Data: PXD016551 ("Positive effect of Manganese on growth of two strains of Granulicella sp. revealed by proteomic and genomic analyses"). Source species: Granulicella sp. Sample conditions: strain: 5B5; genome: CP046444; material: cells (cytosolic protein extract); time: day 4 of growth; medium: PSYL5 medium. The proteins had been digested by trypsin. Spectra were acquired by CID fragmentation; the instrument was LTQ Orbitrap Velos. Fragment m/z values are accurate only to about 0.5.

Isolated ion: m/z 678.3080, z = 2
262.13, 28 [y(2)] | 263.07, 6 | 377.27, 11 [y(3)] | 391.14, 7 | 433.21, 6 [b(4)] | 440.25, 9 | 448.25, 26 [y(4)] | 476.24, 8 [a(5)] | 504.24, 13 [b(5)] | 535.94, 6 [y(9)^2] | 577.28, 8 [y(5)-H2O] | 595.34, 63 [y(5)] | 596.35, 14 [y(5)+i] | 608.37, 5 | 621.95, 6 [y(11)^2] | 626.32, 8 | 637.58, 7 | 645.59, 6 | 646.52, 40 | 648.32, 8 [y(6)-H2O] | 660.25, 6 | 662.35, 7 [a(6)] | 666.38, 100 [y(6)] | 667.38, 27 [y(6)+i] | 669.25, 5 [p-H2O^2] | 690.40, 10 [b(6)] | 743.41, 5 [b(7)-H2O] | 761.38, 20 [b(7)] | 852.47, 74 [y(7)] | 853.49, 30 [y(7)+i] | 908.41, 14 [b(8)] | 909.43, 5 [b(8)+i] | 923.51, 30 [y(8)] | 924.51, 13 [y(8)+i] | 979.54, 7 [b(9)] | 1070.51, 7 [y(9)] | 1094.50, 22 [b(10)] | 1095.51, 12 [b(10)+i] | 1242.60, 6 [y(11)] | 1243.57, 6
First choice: IGDM(ox)AWAFADSR
Conf.: high
Alternative assignments: none
Precursor error: +2.8 ppm; Bond coverage: 9 of 11; Residues whose order the peaks leave open: G2-D3, S11-R12